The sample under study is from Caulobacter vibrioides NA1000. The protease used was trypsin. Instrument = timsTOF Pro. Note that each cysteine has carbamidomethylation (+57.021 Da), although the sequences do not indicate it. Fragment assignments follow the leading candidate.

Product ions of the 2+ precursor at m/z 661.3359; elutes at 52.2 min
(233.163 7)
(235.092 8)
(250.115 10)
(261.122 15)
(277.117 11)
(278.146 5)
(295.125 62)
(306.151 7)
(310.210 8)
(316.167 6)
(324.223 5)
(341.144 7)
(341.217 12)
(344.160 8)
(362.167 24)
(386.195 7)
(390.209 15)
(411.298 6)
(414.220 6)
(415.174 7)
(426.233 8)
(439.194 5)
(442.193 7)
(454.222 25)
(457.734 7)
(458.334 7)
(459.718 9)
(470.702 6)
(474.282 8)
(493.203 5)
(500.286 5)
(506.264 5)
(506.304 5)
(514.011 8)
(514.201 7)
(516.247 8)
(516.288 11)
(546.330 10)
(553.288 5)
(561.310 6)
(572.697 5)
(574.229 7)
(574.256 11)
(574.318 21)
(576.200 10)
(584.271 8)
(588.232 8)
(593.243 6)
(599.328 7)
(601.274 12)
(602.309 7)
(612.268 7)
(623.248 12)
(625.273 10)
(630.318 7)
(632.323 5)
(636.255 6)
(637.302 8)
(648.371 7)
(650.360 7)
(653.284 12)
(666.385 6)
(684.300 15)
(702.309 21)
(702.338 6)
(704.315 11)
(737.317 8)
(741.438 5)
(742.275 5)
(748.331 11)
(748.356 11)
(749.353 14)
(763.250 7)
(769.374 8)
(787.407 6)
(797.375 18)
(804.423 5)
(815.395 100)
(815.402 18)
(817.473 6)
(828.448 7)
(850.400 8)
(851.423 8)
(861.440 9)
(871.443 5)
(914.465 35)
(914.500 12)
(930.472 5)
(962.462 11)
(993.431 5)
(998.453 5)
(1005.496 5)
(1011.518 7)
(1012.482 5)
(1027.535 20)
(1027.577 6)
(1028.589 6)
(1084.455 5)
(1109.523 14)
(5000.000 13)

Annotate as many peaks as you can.
- 295.125: y2 +FE
- 748.356: y6
- 1012.482: y8 +YT
- 1109.523: y9 +P
- 310.210: b3 +VLP
- 574.318: b5 +YT
- 914.465: b8 +PDQ
- 1027.535: b9 +L
- 277.117: y2-H2O
- 390.209: y3-H2O
- 546.330: a5

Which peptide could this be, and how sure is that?
VLPYTPDQLFE, almost certain, 99%